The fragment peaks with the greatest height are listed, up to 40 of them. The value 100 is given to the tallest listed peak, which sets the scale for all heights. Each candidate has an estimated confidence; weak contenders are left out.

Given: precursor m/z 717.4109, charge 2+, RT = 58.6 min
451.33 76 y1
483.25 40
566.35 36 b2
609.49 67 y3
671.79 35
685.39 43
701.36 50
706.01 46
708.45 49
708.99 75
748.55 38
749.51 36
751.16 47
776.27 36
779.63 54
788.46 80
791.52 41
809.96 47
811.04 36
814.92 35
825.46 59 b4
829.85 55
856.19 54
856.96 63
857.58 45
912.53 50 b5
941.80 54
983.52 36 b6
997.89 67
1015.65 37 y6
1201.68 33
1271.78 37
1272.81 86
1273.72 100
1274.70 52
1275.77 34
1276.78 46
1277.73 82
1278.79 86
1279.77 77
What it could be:
#1 [+304.2071]-NFC[+57.0215]VSAK[+304.2071] [near certain, 99%]
Mods: a TMTpro tag on the N-terminus, carbamidomethylation on C3 and a TMTpro tag on K7
Elemental formula: C51[13C]14H106N12[15N]4O17S
Error: +5.5 ppm
Bond coverage: 5 of 6
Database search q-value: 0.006
Residues the ladder does not order: C3-V4

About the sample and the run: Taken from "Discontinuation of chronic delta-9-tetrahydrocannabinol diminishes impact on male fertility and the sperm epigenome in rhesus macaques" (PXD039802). Sample source (organism): Macaca mulatta. Proteins were cut into peptides with trypsin. Data were collected on Orbitrap Fusion. Fragment tolerance: 0.5 m/z.